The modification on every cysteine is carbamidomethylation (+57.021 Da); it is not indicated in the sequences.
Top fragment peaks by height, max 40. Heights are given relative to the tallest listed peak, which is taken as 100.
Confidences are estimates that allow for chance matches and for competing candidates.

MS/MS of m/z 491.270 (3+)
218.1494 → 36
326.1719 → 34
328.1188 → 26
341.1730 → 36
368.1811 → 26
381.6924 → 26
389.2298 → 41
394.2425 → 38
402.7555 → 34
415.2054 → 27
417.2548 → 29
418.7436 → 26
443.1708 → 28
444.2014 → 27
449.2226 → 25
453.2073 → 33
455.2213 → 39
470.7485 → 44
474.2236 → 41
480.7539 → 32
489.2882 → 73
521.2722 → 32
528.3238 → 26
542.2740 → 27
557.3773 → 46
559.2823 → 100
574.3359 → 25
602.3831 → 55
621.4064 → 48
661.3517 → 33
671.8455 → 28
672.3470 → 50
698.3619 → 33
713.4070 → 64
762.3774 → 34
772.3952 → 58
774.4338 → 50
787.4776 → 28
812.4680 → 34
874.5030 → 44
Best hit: KVEGFHIETNVAK
Confidence: 99%
Mods: none
Theoretical neutral mass: 1470.7831 Da
Share of listed intensity explained: 20%
Bonds covered: 6 of 12
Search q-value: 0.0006
Order not shown by the fragments: V2-H6, N10-V11, A12-K13
Labelled peaks: 774.43 [y7], 672.35 [y12 2+], 470.75 [b8 2+], 341.17 [b6-NH3 2+], 218.15 [y2], 661.35 [y6], 698.36 [b6], 521.27 [b9 2+]

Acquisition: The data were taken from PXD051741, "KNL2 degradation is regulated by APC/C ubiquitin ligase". This sample is of Arabidopsis thaliana origin. The sample: extract: IgG bead affinity purification, in-gel tryptic digest. Protease used: trypsin. MS used: maXis.